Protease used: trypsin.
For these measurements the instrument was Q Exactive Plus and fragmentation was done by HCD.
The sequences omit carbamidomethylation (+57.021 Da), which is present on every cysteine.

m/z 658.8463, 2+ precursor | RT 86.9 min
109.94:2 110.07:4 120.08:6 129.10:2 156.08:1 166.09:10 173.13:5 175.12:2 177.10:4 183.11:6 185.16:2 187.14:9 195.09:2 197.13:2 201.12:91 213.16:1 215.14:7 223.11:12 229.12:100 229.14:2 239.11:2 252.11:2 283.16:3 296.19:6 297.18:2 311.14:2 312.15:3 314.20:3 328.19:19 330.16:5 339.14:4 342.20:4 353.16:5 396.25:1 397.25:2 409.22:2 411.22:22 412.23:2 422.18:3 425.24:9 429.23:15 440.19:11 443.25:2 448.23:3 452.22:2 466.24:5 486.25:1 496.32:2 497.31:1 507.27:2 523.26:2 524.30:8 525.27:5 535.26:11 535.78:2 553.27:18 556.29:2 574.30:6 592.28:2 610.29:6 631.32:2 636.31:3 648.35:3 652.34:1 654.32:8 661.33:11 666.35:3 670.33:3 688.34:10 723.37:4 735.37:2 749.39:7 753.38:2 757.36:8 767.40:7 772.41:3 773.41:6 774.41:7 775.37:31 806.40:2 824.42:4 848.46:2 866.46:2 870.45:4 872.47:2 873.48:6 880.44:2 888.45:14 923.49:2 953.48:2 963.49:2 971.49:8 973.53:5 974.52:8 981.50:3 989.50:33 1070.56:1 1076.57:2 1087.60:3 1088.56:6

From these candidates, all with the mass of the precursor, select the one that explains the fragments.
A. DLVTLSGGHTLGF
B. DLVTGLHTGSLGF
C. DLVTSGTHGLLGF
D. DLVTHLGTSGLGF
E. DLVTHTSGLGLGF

A (DLVTLSGGHTLGF). Matched fragment ions of the b and y series: 14 for A, 10 for B, 9 for C, 9 for D and 9 for E.

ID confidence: 0.99
Identified fragments:
110.07: Imm-H
120.08: Imm-F
166.09: y1
185.16: int. LV-CO
187.14: int. TL-CO
195.09: int. GH
197.13: int. TL-H2O
201.12: a2
213.16: int. LV
215.14: int. TL
223.11: y2
229.12: b2
239.11: int. HT
252.11: int. GGH
296.19: int. LVT-H2O
314.20: int. LVT
328.19: b3
339.14: int. SGGH
353.16: int. GGHT
409.22: int. GHTL
411.22: b4-H2O
429.23: b4
486.25: y10-H2O 2+
524.30: b5-H2O
535.78: y11-H2O 2+
556.29: y5-H2O
574.30: y5
631.32: y6
670.33: y7-H2O
688.34: y7
757.36: y8-H2O
775.37: y8
870.45: y9-H2O
880.44: b9
888.45: y9
963.49: b10-H2O
971.49: y10-H2O
981.50: b10
989.50: y10
1070.56: y11-H2O
1076.57: b11-H2O
1088.56: y11